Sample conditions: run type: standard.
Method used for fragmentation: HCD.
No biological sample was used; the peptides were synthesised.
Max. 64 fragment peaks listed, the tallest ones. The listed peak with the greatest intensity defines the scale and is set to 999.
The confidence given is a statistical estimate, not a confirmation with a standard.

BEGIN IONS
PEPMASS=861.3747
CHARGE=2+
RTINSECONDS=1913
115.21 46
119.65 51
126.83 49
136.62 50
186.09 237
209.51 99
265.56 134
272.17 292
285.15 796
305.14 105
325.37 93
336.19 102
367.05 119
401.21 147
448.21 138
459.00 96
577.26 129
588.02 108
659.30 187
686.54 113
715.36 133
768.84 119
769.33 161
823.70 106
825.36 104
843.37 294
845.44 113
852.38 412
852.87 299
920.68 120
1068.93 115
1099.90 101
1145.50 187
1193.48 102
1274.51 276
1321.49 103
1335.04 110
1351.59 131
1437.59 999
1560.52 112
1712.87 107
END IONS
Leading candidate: NAVYEEDELEEEPR (near certain)
Modified residues: none | Chemical formula: C72H108N18O31 | Calculated monoisotopic mass: 1720.7428 Da
Peaks accounted for: 272.17 is y(2)+ | 401.21 is y(3)+ | 659.30 is y(5)+ | 1145.50 is y(9)+ | 1274.51 is y(10)+ | 1437.59 is y(11)+ | 768.84 is y(12)++ | 186.09 is b(2)+ | 285.15 is b(3)+ | 448.21 is b(4)+ | 577.26 is b(5)+ | 852.38 is precursor-H2O++ | 852.87 is precursor-NH3++